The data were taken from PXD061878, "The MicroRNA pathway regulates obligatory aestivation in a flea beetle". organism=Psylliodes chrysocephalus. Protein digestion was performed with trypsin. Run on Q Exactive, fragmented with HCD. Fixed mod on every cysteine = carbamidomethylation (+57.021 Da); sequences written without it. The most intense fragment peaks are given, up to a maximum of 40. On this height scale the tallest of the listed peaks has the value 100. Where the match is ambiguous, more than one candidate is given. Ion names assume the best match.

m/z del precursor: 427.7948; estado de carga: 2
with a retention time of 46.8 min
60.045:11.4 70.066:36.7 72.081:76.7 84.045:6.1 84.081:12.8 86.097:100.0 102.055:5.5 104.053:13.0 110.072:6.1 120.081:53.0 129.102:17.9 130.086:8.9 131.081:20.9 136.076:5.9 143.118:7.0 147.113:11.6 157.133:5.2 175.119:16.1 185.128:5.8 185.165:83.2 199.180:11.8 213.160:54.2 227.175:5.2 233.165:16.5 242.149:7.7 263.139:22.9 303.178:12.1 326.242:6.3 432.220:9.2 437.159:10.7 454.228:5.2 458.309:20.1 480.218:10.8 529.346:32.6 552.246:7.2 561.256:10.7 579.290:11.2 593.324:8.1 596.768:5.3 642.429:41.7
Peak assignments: 72.081 -> V immonium; 86.097 -> L/I immonium; 157.133 -> internal LA-28; 175.119 -> y1; 185.128 -> internal LA; 185.165 -> a2; 199.180 -> internal LL-28; 213.160 -> b2; 227.175 -> internal LL; 242.149 -> internal LAG; 326.242 -> b3; 458.309 -> y4; 529.346 -> y5; 642.429 -> y6
Hits: {"VLLAGIIR": "strong, 95%"}
Chemical formula: C40H75N11O9
Calculated mass: 853.5749 Da
Cleavages seen: 4 of 7
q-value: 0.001
Protein match: Cytochrome P450 (PSYICH_LOCUS4892, A0A9P0CI13)
Position in protein: 517-524
Observed mass: 853.575 Da